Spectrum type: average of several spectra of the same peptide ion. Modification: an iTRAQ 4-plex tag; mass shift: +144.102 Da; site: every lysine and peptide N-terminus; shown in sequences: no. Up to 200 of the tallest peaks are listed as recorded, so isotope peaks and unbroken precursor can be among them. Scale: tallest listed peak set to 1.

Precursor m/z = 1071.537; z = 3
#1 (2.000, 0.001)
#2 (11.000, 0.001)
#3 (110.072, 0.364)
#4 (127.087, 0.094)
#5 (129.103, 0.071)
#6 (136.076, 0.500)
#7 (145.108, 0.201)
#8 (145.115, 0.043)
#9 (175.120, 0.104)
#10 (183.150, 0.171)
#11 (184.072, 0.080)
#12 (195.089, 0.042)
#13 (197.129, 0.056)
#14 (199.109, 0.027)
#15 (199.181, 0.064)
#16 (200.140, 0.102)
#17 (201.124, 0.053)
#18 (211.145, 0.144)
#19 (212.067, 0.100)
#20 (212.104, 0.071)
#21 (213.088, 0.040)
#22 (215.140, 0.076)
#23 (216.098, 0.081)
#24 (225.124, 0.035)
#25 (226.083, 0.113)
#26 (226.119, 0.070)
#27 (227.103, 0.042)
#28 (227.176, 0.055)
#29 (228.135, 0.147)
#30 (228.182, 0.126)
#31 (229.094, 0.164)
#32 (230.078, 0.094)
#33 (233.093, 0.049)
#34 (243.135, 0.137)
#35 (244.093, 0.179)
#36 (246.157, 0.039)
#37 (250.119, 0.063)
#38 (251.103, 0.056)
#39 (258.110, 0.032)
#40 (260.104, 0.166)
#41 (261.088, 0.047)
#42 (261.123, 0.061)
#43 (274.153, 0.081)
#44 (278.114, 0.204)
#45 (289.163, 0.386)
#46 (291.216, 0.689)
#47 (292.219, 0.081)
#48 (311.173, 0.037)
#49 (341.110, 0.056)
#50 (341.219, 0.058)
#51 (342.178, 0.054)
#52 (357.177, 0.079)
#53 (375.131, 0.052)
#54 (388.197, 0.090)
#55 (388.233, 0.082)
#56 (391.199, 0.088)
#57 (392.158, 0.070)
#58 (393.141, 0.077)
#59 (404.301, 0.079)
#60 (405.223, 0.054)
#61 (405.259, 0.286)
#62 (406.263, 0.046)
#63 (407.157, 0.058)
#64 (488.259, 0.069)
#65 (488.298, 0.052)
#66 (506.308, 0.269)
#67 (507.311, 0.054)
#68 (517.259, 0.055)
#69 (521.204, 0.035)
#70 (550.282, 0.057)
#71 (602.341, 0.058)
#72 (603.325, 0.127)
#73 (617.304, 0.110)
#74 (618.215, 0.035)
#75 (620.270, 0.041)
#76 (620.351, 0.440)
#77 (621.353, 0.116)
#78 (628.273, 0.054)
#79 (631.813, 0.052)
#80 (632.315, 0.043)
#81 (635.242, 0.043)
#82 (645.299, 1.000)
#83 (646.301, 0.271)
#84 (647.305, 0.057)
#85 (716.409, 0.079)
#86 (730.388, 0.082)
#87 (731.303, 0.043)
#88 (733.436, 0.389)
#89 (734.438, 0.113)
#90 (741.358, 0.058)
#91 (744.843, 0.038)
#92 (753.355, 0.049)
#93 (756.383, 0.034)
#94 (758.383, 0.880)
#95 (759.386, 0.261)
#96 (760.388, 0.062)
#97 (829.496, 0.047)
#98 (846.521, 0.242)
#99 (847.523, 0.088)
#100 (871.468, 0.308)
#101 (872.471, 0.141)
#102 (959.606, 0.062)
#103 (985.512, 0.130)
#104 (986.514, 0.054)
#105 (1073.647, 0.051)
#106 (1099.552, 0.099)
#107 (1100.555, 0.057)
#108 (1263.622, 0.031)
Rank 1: ENQEIINNYNELENDYNLLLNTNK
Chance of being right: 99%
Modified residues: only the fixed ones
Theoretical neutral mass: 3211.5877 Da
Intensity explained: 75%
Bonds covered: 15 of 23
Marked peaks: 291.22 y1, 405.26 y2, 506.31 y3, 620.35 y4, 733.44 y5, 846.52 y6, 959.61 y7, 1073.65 y8, 274.15 b1, 388.20 b2, 645.30 b4, 758.38 b5, 871.47 b6, 985.51 b7, 1099.55 b8, 388.23 y2-NH3, 488.30 y3-H2O, 602.34 y4-H2O, 603.33 y4-NH3, 716.41 y5-NH3, 829.50 y6-NH3, 628.27 b4-NH3, 741.36 b5-NH3, 246.16 a1, 488.26 a3, 617.30 a4, 730.39 a5, 199.18 int II-CO, 200.14 int IN-CO, 215.14 int EI-CO, 216.10 int NT, 225.12 int EI-H2O, 226.08 int NE-H2O, 227.18 int II, 228.14 int IN, 229.09 int NN, 230.08 int ND, 243.14 int EI, 244.09 int NE, 250.12 int NY-CO, 258.11 int QE, 278.11 int NY, 341.22 int IIN, 342.18 int INN, 357.18 int NEL, 391.20 int YNL, 392.16 int NNY, 393.14 int NDY, 407.16 int YNE, 521.20 int NYNE, 136.08 immonium Y, 145.11 whole tag, 292.22 y1 isotope, 406.26 y2 isotope, 507.31 y3 isotope, 621.35 y4 isotope, 646.30 b4 isotope, 647.31 b4 2nd isotope, 734.44 y5 isotope, 759.39 b5 isotope, 760.39 b5 2nd isotope, 847.52 y6 isotope, 872.47 b6 isotope, 986.51 b7 isotope, 1100.56 b8 isotope

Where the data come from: The sample was obtained from Plasmodium falciparum. The experiment used HCD for fragmentation.